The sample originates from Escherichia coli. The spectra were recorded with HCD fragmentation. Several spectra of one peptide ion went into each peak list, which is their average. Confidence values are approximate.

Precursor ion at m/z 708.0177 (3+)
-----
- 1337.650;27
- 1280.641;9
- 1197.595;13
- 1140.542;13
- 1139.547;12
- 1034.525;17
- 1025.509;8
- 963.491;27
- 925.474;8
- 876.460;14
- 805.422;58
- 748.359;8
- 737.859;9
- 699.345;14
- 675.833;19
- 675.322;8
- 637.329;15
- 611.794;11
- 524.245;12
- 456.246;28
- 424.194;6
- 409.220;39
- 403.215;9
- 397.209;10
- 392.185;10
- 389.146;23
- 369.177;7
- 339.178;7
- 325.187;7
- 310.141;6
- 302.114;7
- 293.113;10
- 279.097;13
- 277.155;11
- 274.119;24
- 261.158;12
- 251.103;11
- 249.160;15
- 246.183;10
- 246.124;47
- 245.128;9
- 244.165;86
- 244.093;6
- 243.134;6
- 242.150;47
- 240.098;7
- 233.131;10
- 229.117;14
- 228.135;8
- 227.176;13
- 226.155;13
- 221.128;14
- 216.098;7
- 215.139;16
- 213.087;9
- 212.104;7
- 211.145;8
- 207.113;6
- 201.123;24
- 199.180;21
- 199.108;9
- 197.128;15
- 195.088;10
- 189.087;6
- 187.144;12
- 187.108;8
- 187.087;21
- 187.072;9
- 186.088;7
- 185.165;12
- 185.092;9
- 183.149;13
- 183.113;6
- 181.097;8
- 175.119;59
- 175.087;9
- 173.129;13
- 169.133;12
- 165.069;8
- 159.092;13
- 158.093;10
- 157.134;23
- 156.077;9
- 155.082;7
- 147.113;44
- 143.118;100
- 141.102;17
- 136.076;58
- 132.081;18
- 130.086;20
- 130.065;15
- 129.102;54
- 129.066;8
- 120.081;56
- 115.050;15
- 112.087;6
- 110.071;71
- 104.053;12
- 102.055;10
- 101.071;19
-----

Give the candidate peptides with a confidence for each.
{"AVAIGTAHGM(+15.99)YASAPALDFSR": "firm, 99%"}

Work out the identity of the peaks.
104.053 → M immonium
110.071 → H immonium
112.087 → R-NH3 immonium
120.081 → F immonium
136.076 → Y immonium
143.118 → a2
158.093 → y1-NH3
175.119 → y1
242.150 → b3
245.128 → y2-NH3
397.209 → int(PALD)
403.215 → y7++
409.220 → y3
524.245 → y4
637.329 → y5
805.422 → y7
876.460 → y8
963.491 → y9
1034.525 → y10
1197.595 → y11
1280.641 → y12-CH4SO
1337.650 → y13-CH4SO